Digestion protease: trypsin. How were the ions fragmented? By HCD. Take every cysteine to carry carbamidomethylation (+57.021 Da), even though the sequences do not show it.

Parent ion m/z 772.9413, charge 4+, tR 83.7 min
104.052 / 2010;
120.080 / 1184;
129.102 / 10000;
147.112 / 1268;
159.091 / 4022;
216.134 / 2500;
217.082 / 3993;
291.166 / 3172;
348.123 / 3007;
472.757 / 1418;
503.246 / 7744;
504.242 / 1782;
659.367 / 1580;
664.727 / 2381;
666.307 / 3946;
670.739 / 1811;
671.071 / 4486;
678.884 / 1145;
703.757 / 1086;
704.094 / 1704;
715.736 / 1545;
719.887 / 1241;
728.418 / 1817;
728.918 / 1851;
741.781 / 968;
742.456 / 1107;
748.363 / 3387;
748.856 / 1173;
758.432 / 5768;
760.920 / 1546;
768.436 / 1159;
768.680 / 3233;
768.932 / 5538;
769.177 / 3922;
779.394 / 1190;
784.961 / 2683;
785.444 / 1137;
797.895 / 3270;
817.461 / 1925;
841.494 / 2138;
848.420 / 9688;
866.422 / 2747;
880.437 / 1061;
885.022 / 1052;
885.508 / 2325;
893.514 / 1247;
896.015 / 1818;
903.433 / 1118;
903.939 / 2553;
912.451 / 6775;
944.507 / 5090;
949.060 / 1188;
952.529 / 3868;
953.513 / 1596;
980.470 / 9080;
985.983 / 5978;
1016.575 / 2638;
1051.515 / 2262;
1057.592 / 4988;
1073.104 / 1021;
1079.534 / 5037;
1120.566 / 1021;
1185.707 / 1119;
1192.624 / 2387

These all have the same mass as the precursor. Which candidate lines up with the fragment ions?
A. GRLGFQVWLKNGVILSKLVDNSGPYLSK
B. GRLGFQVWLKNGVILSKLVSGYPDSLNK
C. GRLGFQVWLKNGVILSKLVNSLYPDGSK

Answer: C

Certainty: 99%
Ion assignments: y1 at 147.112; y3 at 291.166; y5 at 503.246; y6 at 666.307; y7 at 779.394; y8 at 866.422; y9 at 980.470; y10 at 1079.534; y11 at 1192.624; y14^2 at 760.920; y15^2 at 817.461; y18^2 at 952.529; y19^2 at 1016.575; y20^2 at 1073.104; y20^3 at 715.736; b6 at 659.367; b7 at 758.432; b8 at 944.507; b8^2 at 472.757; b9 at 1057.592; b10 at 1185.707; b12^2 at 678.884; b13^2 at 728.418; b14^2 at 784.961; b15^2 at 841.494; b16^2 at 885.022; b17^2 at 949.060; b18^3 at 670.739; b19^3 at 703.757; b20^3 at 741.781; y1-18 at 129.102; y2-18 at 216.134; y8-18 at 848.420; b13-17^2 at 719.887; prec-18^4 at 768.436; prec-17^4 at 768.680; imm(F) at 120.080; imm(W) at 159.091; b19^3+i at 704.094; b13^2+i at 728.918; prec-17^4+i at 768.932; prec-17^4+2i at 769.177